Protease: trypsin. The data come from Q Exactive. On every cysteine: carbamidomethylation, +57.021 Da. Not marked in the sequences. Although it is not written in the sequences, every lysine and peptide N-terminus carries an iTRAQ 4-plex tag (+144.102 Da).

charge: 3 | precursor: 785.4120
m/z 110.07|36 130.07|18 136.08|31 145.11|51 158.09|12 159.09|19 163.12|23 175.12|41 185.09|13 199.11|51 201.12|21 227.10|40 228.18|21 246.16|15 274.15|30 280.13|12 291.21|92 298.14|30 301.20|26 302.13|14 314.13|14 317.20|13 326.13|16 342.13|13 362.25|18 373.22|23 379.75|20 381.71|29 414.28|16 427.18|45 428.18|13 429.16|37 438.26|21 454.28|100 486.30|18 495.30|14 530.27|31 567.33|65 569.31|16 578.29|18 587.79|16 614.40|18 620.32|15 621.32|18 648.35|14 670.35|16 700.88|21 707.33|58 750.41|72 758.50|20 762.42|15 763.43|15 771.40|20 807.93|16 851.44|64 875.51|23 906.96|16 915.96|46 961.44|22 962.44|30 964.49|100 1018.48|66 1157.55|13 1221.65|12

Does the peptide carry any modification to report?
No, none to report.

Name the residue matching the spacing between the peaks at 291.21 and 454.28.
The gap equals 163.07 and corresponds to tyrosine (Y), which has a residue mass of 163.06.

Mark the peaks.
291.21 → y_1 +K
454.28 → y_2 +Y
569.31 → y_3 +D
670.35 → y_4 +T
771.40 → y_5 +T
274.15 → b_1 +E
373.22 → b_2 +V
486.30 → b_3 +I
758.50 → b_4 +K
379.75 → b_4 2+
567.33 → b_7 2+ +PYD
1018.48 → y_7-NH3
246.16 → a_1
648.35 → int(KPYD)
136.08 → imm. Y
159.09 → imm. W
145.11 → whole tag

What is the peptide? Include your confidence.
EVIKPYDWTYTTDYK - 99%

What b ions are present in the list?
b1, b2, b3, b4 and b7.

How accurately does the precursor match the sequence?
The calculated m/z comes out at 785.4142, for an error of -2.8 ppm.